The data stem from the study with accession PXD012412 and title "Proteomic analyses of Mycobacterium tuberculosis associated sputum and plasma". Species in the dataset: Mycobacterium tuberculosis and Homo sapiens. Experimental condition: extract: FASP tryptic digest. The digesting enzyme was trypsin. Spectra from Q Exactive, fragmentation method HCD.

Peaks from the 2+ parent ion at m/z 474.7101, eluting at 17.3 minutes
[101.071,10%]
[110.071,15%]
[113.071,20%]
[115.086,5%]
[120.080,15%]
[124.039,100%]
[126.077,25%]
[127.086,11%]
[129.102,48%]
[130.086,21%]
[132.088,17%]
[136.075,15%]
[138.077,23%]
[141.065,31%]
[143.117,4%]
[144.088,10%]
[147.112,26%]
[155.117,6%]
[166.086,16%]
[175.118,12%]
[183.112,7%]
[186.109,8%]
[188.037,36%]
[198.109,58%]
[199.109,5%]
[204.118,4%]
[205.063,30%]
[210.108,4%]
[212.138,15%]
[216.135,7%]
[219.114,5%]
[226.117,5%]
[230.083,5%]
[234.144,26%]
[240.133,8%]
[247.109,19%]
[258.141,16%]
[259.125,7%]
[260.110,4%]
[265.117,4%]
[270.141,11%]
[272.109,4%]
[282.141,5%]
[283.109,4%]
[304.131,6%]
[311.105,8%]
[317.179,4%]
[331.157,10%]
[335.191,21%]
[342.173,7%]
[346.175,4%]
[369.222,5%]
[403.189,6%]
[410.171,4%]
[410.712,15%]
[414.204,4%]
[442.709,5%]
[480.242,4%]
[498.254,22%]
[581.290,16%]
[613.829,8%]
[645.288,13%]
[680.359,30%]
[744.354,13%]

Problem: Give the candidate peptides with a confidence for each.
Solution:
1) GM[Oxidation]VM[Oxidation]YTSK (0.99)

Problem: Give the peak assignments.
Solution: 129.102 -> y1-H2O, 130.086 -> y1-NH3, 136.075 -> immonium Y, 141.065 -> b2-CH4SO, 147.112 -> y1, 205.063 -> b2, 216.135 -> y2-H2O, 234.144 -> y2, 240.133 -> b3-CH4SO, 304.131 -> b3, 317.179 -> y3-H2O, 335.191 -> y3, 410.171 -> int(VM[Oxidation]Y), 442.709 -> prec-CH4SO 2+, 480.242 -> y4-H2O, 498.254 -> y4, 581.290 -> y5-CH4SO, 645.288 -> y5, 680.359 -> y6-CH4SO, 744.354 -> y6

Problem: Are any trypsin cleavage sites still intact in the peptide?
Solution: Count: 0.

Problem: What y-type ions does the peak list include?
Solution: y1, y2, y3, y4, y5 and y6.

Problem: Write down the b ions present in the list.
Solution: b2 and b3.

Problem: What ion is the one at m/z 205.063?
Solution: The identity of the m/z 205.063 peak is b2: the first 2 residues (GM), charge 1+.